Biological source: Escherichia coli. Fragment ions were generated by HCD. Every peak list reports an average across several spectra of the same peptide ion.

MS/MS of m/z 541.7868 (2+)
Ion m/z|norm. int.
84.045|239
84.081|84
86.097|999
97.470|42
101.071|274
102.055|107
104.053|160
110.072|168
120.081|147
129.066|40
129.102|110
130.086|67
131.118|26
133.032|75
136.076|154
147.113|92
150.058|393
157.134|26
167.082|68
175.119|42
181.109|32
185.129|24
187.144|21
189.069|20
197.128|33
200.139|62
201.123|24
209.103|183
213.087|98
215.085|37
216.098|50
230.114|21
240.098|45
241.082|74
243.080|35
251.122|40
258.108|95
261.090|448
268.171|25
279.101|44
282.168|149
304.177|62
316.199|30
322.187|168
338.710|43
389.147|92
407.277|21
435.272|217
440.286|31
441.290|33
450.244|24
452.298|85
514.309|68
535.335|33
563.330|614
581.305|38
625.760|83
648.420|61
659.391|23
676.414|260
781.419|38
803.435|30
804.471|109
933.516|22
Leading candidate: HALLQIQEM
Est. probability: 0.99
Monoisotopic mass: 1081.5590 Da | Intensity explained: 73% | Protein's organism: Escherichia coli
Ion assignments: imm L/I at 86.097, b5+ at 563.330, y2-H2O+ at 261.090, y1+ at 150.058, imm Q at 101.071, b6+ at 676.414, imm E-H2O at 84.045, b4+ at 435.272, b2+ at 209.103, imm H at 110.072, b3+ at 322.187, imm M at 104.053, b5++ at 282.168, b7+ at 804.471, imm E at 102.055, int QE at 258.108, y3-H2O+ at 389.147, b3-H2O+ at 304.177, a6+ at 648.420, int QE-H2O at 240.098, y2+ at 279.101, b6++ at 338.710, a5+ at 535.335, a2+ at 181.109, int AL-CO at 157.134, int AL at 185.129, b6-NH3+ at 659.391, b8+ at 933.516, a4+ at 407.277, int QE-CO at 230.114